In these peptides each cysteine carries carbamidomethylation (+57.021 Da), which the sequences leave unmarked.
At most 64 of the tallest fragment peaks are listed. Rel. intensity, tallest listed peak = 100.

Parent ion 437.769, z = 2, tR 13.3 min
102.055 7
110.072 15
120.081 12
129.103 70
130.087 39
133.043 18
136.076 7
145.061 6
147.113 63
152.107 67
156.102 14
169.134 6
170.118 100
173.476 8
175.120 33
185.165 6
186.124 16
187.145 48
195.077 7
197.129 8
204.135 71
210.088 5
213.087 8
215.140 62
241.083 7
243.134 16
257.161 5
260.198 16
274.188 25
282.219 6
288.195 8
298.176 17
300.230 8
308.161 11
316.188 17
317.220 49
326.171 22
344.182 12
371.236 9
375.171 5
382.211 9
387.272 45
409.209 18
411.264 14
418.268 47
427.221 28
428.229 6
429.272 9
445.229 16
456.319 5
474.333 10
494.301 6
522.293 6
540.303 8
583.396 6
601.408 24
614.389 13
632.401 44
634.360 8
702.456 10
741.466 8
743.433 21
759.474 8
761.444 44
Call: LEK(+86.04)TLGK (high)
Formula: C39H71N9O13
Matched intensity: 46%
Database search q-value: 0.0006
Stretches of unproven order: none
Fragment assignments:
102.055 7 imm. E
110.072 15 unknown
120.081 12 unknown
129.103 70 y1-18
130.087 39 y1-17
133.043 18 unknown
136.076 7 unknown
145.061 6 unknown
147.113 63 y1
152.107 67 unknown
156.102 14 unknown
169.134 6 unknown
170.118 100 unknown
173.476 8 unknown
175.120 33 unknown
185.165 6 unknown
186.124 16 y2-18
187.145 48 unknown
195.077 7 unknown
197.129 8 unknown
204.135 71 y2
210.088 5 unknown
213.087 8 unknown
215.140 62 a2
241.083 7 unknown
243.134 16 b2
257.161 5 unknown
260.198 16 unknown
274.188 25 unknown
282.219 6 unknown
288.195 8 unknown
298.176 17 unknown
300.230 8 unknown
308.161 11 unknown
316.188 17 unknown
317.220 49 y3
326.171 22 unknown
344.182 12 unknown
371.236 9 unknown
375.171 5 unknown
382.211 9 unknown
387.272 45 unknown
409.209 18 unknown
411.264 14 unknown
418.268 47 y4
427.221 28 int. EK(+86.04)T-18
428.229 6 unknown
429.272 9 a3
445.229 16 int. EK(+86.04)T
456.319 5 unknown
474.333 10 unknown
494.301 6 unknown
522.293 6 unknown
540.303 8 b4-18
583.396 6 unknown
601.408 24 unknown
614.389 13 y5-18
632.401 44 y5
634.360 8 unknown
702.456 10 unknown
741.466 8 unknown
743.433 21 y6-18
759.474 8 unknown
761.444 44 y6

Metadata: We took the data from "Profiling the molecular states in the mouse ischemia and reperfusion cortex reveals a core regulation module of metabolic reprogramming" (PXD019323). The sample analysed here came from Mus musculus. Digestion: trypsin. The mass spectrometer used was Q Exactive Plus, with HCD as the fragmentation method.